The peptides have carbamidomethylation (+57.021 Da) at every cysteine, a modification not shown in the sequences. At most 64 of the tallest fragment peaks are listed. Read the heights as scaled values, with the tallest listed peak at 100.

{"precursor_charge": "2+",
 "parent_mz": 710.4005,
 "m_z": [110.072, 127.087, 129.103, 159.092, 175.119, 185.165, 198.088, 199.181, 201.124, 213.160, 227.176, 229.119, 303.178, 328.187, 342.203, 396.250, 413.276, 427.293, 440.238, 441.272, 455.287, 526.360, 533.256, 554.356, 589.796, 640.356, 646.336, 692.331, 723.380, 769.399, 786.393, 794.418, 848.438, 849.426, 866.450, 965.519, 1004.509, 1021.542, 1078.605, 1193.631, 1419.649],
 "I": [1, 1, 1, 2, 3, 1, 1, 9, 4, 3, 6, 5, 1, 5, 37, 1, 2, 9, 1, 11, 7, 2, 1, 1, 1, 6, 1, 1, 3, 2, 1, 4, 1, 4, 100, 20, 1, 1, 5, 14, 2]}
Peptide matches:
#1 ILDIVPESLHQR: 0.99
Residues the ladder does not order: S8-L9
Ion assignments:
- 110.072: imm(H)
- 175.119: y1
- 185.165: internal-IV-CO
- 199.181: a2
- 201.124: internal-SL
- 213.160: internal-IV
- 227.176: b2
- 229.119: internal-LD
- 303.178: y2
- 328.187: internal-DIV
- 342.203: b3
- 427.293: a4
- 440.238: y3
- 441.272: internal-LDIV
- 455.287: b4
- 526.360: a5
- 554.356: b5
- 640.356: y5
- 769.399: y6
- 848.438: y7-H2O
- 849.426: y7-NH3
- 866.450: y7
- 965.519: y8
- 1078.605: y9
- 1193.631: y10

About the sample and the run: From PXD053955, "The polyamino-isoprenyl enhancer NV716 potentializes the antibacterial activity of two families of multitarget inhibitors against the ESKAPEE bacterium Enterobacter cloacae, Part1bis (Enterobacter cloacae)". Derived from Enterobacter cloacae. Recorded for this sample: strain: ATCC 23355; material: cell lysate; extract: streptavidin enrichment of click-labelled proteins. Proteins were cut into peptides with trypsin. Instrument of acquisition: Q Exactive Plus. Processing: isotope clusters collapsed and converted to charge 1; other peaks left as measured.